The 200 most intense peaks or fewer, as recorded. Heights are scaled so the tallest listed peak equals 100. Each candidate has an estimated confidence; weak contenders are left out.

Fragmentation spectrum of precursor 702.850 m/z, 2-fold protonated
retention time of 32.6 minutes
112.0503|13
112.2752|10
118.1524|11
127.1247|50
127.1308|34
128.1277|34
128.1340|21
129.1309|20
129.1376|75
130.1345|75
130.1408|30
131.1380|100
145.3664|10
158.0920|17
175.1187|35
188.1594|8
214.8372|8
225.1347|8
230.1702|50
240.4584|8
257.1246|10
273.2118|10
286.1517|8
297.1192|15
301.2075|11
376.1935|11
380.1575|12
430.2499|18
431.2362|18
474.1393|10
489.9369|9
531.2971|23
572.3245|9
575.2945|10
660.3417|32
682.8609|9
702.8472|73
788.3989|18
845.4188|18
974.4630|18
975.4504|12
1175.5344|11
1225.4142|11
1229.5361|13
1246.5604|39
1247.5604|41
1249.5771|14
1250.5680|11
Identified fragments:
127.12: tag reporter
127.13: tag reporter
128.13: tag reporter
128.13: tag reporter
129.13: tag reporter
129.14: tag reporter
130.13: tag reporter
130.14: tag reporter
131.14: tag reporter
158.09: y_1-NH3
175.12: y_1
230.17: whole tag
257.12: QQ internal
273.21: a_1
286.15: y_2-NH3
301.21: b_1
430.25: b_2
431.24: y_3
531.30: b_3
660.34: b_4
702.85: precursor^2
788.40: b_5
845.42: b_6
974.46: b_7
975.45: y_8
Suggested sequence: (+229.16)-AETEQGEQQR - 99%
Mods: a TMT 6/10/11-plex tag on the N-terminus
Share of listed intensity explained: 73%
Bond coverage: 8 of 9
From protein: Plectin (PLEC, Q15149)
Organism: Homo sapiens
Precursor neutral mass: 1403.685 Da
Order taken from the database: none

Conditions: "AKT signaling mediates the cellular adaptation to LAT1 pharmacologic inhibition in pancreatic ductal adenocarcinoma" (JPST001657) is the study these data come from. The biological source of the sample is Homo sapiens. Experimental condition: strain: MIA PaCa-2; material: cells. Proteins were digested with trypsin. Recorded on Q Exactive.